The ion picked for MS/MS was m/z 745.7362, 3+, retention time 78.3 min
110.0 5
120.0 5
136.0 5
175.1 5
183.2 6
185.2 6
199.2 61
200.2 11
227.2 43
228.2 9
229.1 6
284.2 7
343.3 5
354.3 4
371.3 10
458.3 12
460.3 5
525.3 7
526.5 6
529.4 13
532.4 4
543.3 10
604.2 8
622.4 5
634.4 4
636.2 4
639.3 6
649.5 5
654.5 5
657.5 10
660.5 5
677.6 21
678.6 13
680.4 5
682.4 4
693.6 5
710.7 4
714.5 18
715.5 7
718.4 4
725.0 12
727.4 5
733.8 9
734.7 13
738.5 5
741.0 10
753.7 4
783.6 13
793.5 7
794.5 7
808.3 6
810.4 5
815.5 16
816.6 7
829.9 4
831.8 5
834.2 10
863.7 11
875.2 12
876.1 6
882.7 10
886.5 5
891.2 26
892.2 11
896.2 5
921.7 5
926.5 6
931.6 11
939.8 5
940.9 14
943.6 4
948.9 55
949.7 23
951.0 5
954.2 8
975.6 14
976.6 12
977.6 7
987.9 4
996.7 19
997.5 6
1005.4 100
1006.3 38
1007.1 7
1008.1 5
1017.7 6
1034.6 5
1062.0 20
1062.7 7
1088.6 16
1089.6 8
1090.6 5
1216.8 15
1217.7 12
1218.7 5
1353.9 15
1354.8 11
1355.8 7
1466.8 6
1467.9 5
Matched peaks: 110.0 = imm H, 175.1 = y1, 199.2 = a2, 227.2 = b2, 354.3 = y3-NH3, 371.3 = y3, 458.3 = y4, 529.4 = y5, 657.5 = y6, 677.6 = y12(2+), 714.5 = y7, 715.5 = y7 M+1, 725.0 = y13-H2O(2+), 733.8 = y13(2+), 783.6 = y14(2+), 815.5 = y8, 816.6 = y8 M+1, 834.2 = y15(2+), 891.2 = y16(2+), 948.9 = y17(2+), 975.6 = y9, 1005.4 = y18(2+), 1062.0 = y19(2+), 1088.6 = y10, 1089.6 = y10 M+1, 1216.8 = y11, 1217.7 = y11 M+1, 1353.9 = y12, 1354.8 = y12 M+1, 1466.8 = y13, 1467.9 = y13 M+1
First choice: LLLDNTVLHQLC[+57.0215]TGQASPVR (confidence 0.99)
Modifications: carbamidomethylation on C12 | Formula: C96H163N29O30S | Mass error: +1.2 ppm | Bond coverage: 18 of 19 | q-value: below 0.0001

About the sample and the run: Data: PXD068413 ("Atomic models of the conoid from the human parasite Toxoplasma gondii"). Source organism: Toxoplasma gondii. Proteins were subjected to digestion with trypsin. Note that the instrument was Orbitrap Eclipse. Fragment m/z values are accurate only to about 0.5.